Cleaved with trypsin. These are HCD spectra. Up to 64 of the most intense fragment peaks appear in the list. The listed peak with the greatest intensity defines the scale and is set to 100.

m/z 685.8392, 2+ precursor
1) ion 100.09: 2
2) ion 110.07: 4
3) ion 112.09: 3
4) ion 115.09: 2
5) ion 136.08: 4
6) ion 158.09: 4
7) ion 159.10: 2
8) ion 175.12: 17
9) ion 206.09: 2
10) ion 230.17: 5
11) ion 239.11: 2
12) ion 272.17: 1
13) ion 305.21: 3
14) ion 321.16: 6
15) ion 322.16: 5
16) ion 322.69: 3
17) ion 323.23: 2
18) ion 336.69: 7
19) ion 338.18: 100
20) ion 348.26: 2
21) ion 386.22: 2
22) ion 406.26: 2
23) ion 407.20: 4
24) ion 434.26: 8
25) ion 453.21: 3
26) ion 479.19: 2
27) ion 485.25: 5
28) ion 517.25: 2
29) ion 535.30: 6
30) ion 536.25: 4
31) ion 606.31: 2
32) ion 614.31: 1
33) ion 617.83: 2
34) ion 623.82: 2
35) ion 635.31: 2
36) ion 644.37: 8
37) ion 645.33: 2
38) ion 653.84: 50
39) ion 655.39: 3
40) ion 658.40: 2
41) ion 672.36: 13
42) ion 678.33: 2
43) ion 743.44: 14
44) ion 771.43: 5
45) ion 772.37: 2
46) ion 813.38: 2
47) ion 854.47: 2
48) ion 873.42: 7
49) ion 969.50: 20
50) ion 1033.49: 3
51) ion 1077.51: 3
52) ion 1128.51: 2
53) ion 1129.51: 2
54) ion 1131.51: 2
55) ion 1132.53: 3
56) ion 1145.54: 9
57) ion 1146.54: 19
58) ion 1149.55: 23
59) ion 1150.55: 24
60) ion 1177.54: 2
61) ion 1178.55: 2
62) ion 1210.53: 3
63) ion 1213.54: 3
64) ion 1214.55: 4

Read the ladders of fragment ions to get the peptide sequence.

The precursor at m/z 685.8392 with charge 2+ has a neutral mass of 1369.664 Da.

y series, C-terminal end first, starting from the mass of water plus a proton (19.018):
y1 175.12: +156.10 = R
y2 338.18: +163.06 = Y
y3 453.21: +115.03 = D
Final y -> MH+: 917.46 = an unresolved gap

b series, N-terminal residue first, counted from a proton (1.007):
b1 434.26: +433.25 = E with the terminal +304.21
b2 535.30: +101.04 = T
b3 672.36: +137.06 = H
b4 771.43: +99.07 = V
b6 1033.49: +262.06 = a mass that would fit D + M(+15.99)
Final b -> MH+ less water: 319.17 = a mass that would fit R + Y

b 771.43 plus y 453.21 differs from the neutral mass plus two protons by 147.04 = M(+15.99)

The match is [TMTpro]-ETHVM[Oxidation]DYR (calculated mass 1369.662 Da).

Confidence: near certain
Explained peaks: y2 = 338.18, precursor-CH4SO^2 = 653.84, b6-CH4SO = 969.50, y1 = 175.12, a4 = 743.44, b3 = 672.36, b1 = 434.26, a3 = 644.37, y7-CH4SO = 873.42, b2 = 535.30, y2-NH3 = 321.16, b4 = 771.43, immonium H = 110.07, immonium Y = 136.08, y1-NH3 = 158.09, y4-CH4SO = 536.25, whole tag = 305.21, b6 = 1033.49, y3 = 453.21, immonium R-NH3 = 112.09, b4^2 = 386.22, y6-CH4SO = 772.37, b6^2 = 517.25, b5-CH4SO = 854.47, int TH = 239.11, a1 = 406.26, b7-H2O = 1178.55, y5-CH4SO = 635.31